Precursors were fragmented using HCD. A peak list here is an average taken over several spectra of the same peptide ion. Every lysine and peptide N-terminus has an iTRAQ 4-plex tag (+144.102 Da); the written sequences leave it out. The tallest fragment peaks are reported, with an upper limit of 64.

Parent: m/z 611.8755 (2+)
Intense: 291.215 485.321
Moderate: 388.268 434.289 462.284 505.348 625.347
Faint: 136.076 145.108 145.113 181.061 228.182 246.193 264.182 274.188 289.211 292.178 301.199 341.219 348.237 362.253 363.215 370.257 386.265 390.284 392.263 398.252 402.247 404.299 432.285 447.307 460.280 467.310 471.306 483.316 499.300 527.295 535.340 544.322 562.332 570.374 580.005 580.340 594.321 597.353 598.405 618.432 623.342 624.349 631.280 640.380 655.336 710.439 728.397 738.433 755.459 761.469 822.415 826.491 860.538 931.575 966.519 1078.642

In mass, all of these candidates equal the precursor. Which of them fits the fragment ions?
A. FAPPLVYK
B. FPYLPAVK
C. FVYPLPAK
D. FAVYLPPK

D, sequence FAVYLPPK. b and y ion matches: 6 for A, 4 for B, 4 for C and 12 for D.

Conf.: 99%
Assignments: immonium Y = 136.076, intact tag = 145.108, a1 = 264.182, y1-NH3 = 274.188, y1 = 291.215, b1 = 292.178, b2 = 363.215, y2-H2O = 370.257, y2 = 388.268, a3 = 434.289, b3 = 462.284, y3-H2O = 467.310, y3 = 485.321, a4 = 597.353, y4 = 598.405, b4 = 625.347, a5 = 710.439, b5 = 738.433, y5 = 761.469, y6 = 860.538, y7 = 931.575